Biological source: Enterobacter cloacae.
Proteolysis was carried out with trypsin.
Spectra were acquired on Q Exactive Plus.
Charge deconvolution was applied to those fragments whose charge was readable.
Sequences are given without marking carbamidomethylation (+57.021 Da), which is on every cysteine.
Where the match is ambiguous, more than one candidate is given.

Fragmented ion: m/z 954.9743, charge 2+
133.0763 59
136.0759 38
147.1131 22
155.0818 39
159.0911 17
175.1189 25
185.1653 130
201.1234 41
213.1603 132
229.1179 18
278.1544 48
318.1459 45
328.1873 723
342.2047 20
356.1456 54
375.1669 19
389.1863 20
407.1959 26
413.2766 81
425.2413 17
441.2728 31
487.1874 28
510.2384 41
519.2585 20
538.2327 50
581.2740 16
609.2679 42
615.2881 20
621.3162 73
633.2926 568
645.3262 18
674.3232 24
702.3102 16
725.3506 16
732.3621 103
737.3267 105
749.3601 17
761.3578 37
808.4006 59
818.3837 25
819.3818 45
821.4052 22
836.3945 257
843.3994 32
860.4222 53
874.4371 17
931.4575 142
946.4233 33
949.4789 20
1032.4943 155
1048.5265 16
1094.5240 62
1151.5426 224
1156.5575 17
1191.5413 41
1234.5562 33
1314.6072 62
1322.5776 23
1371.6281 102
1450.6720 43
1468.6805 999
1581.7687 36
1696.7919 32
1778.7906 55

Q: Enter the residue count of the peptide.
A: 17 residues long.

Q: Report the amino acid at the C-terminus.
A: The residue is lysine (K).

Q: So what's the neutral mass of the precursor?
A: Neutral mass: 1907.934 Da; formula: (m/z − 1.00728) × 2.

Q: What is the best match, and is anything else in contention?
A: LVDLPGYGYAQVPEEMK
How sure: very high, 99%
Other candidates: -

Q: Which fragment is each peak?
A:
147.1131,y1
278.1544,y2
407.1959,y3
633.2926,y5
732.3621,y6
860.4222,y7
931.4575,y8
1094.5240,y9
1151.5426,y10
1314.6072,y11
1371.6281,y12
1468.6805,y13
1581.7687,y14
1696.7919,y15
213.1603,b2
328.1873,b3
441.2728,b4
389.1863,y3-18
615.2881,y5-18
843.3994,y7-17
1450.6720,y13-18
185.1653,a2
413.2766,a4
155.0818,int PG
201.1234,int DL-28
229.1179,int DL
318.1459,int PGY
356.1456,int PEE
375.1669,int PGYG
425.2413,int VDLP
487.1874,int PEEM
538.2327,int PGYGY
609.2679,int PGYGYA
136.0759,immonium Y

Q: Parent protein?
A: Probable GTP-binding protein EngB (engB, A0A6S5JSH1), residues 76 to 92; number of other genes with the same peptide: 1.

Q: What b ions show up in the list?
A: b2, b3 and b4.

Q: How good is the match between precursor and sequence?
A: We calculate m/z 954.9742, so the error is +0.1 ppm.